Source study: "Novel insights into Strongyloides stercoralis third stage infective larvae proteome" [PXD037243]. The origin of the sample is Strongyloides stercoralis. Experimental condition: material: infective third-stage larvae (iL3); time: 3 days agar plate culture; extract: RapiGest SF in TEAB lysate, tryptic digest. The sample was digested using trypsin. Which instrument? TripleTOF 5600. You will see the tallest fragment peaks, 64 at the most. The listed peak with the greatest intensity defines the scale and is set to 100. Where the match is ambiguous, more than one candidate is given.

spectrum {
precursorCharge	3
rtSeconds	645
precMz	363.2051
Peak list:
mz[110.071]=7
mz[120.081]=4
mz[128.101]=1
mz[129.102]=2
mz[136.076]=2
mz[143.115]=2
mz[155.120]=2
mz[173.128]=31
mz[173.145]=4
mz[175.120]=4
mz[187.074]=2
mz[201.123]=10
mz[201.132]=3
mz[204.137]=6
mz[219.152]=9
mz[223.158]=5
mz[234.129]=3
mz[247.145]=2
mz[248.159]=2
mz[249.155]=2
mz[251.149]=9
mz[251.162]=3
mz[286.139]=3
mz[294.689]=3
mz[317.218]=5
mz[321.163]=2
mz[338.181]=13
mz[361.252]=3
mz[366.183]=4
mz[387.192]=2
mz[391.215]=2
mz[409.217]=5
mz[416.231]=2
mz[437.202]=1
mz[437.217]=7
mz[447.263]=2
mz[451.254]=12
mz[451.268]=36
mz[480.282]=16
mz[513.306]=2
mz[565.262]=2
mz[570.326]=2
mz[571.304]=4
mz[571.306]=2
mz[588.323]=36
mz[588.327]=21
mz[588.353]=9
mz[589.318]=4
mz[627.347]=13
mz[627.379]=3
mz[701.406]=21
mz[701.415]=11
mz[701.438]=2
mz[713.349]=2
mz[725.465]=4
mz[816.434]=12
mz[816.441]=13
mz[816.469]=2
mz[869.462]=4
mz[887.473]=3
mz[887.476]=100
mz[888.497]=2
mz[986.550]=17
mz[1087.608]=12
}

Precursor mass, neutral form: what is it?
1086.593 Da, calculated as (m/z − 1.00728) × 3.

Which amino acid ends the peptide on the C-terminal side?
Residue: arginine (R).

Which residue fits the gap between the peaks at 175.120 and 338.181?
The interval measures 163.061 and matches tyrosine (Y), residue mass 163.063.

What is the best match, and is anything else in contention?
TVADLHLYR
Confidence: high, 99%
Alternatives: none

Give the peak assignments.
y1	175.120
y2	338.181
y3	451.268
y4	588.323
y5	701.406
y6	816.434
y7	887.473
y8	986.550
b2	201.123
b4	387.192
y4-NH3	571.304
y7-H2O	869.462
a2	173.128
internal VAD	286.139
internal ADLH	437.217
imm H	110.071
imm Y	136.076

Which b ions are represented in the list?
b2 and b4.

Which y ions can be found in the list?
y1, y2, y3, y4, y5, y6, y7 and y8.

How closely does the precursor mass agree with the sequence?
Using the theoretical m/z of 363.2013, one obtains an error of +10.3 ppm.